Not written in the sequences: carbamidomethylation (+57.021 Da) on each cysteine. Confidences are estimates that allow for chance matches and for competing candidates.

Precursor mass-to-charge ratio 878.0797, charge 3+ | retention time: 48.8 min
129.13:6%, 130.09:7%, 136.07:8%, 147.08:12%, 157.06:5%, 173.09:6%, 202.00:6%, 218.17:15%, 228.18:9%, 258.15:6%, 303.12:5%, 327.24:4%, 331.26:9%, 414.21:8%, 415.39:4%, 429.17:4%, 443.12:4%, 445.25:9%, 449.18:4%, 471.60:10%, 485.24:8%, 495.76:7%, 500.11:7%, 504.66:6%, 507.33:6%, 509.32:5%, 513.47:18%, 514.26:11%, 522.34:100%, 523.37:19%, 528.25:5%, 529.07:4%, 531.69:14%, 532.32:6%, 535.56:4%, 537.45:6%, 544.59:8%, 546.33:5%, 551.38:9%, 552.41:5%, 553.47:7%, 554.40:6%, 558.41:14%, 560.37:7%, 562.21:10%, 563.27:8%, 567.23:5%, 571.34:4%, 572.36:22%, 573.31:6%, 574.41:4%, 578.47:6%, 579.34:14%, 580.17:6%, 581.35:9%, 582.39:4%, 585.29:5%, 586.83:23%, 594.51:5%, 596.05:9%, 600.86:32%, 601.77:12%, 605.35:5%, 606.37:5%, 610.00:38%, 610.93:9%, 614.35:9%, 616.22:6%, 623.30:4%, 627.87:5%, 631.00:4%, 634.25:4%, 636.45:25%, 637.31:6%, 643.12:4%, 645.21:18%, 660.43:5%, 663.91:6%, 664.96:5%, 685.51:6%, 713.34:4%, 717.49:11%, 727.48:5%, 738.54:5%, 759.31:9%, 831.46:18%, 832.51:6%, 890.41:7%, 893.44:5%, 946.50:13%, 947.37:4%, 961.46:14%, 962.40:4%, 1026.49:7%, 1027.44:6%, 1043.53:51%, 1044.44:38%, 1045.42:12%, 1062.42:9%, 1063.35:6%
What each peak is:
- y1-18, 129.13
- y1, 147.08
- y2, 218.17
- y3, 331.26
- b3, 414.21
- y4, 445.25
- b4, 485.24
- y10^2+, 522.34
- b9^2+, 531.69
- y5, 546.33
- y11^2+, 579.34
- b5-18 or b10^2+, 581.35
- b11-18^2+, 600.86
- b11^2+, 610.00
- b12-18^2+, 636.45
- b12^2+, 645.21
- y6, 660.43
- y7, 717.49
- b6, 759.31
- y8, 831.46
- y8 iso1, 832.51
- b7, 890.41
- y9, 946.50
- y9 iso1, 947.37
- b8, 961.46
- b8 iso1, 962.40
- y10-17, 1026.49
- y10, 1043.53
- y10 iso1, 1044.44
- b9, 1062.42
- b9 iso1, 1063.35
Peptide candidates:
* YIHANCMATVGAVSNPDNGNTNLAK (99%)
Modified residues: only the fixed ones; Monoisotopic mass: 2631.2170 Da; Explained intensity: 52%; Cleavages seen: 19 of 24; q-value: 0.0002; Stretches of unproven order: Y1-H3, N5-C6, V10-G11, V13-S14

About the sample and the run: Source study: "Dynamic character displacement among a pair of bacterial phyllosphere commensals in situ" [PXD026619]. Species listed for the study: Rhizobium sp. Leaf68 and Sphingomonas sp. Leaf257. Two leaf commensal bacteria, Sphingomonas Leaf257 and Rhizobium Leaf68, were recovered from Arabidopsis phyllosphere after mono- or co-colonization and their proteomes compared. Growth on agar served as a reference to in planta conditions. The aim was to test whether co-occurrence shifts proteome allocation. Proteins were digested with trypsin. Spectra from Orbitrap Fusion, fragmentation method HCD. MS2 resolution: low (0.5 m/z tolerance).